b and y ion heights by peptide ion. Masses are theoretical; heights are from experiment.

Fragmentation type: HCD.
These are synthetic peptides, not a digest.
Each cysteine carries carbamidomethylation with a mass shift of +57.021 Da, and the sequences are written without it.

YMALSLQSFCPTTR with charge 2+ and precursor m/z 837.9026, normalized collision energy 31
(175.119 408) (y1)
(295.111 898) (b2)
(366.148 810) (b3)
(474.267 490) (y4)
(479.232 84) (b4)
(566.264 113) (b5)
(598.790 87) (y10^2)
(634.298 439) (y5)
(679.348 76) (b6)
(690.851 32) (y12^2)
(756.371 19) (y13^2)
(781.366 277) (y6)
(868.398 802) (y7)
(996.457 720) (y8)
(1109.541 361) (y9)
(1196.573 999) (y10)
(1201.538 47) (b10)
(1309.657 354) (y11)
(1380.694 382) (y12)

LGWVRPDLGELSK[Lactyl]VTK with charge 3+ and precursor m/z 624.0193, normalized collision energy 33
(147.113 107) (y1)
(171.113 152) (b2)
(248.160 290) (y2)
(347.229 127) (y3)
(357.192 51) (b3)
(374.234 42) (y6^2)
(412.724 19) (b7^2)
(469.266 19) (b8^2)
(547.345 82) (y4)
(562.298 41) (b10^2)
(612.362 51) (b5)
(618.840 16) (b11^2)
(629.848 20) (y11^2)
(634.377 348) (y5)
(707.899 149) (y12^2)
(747.461 250) (y6)
(757.433 416) (y13^2)
(824.441 240) (b7)
(850.473 394) (y14^2)
(876.504 51) (y7)
(878.983 999) (y15^2)
(933.525 156) (y8)
(937.525 52) (b8)
(994.547 87) (b9)
(1046.609 70) (y9)
(1123.589 246) (b10)
(1258.689 66) (y11)

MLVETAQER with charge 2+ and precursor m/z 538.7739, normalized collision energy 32
(175.119 148) (y1)
(245.132 841) (b2)
(252.132 2) (y4^2)
(304.162 45) (y2)
(344.200 110) (b3)
(416.712 10) (y7^2)
(432.220 58) (y3)
(473.243 25) (b4)
(503.257 195) (y4)
(574.291 6) (b5)
(604.305 507) (y5)
(733.348 743) (y6)
(832.416 999) (y7)
(945.500 166) (y8)

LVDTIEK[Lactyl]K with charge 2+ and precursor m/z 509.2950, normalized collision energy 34
(147.113 138) (y1)
(213.160 271) (b2)
(328.187 44) (b3)
(347.229 520) (y2)
(476.271 207) (y3)
(589.356 150) (y4)
(690.403 233) (y5)
(805.430 999) (y6)
(904.499 172) (y7)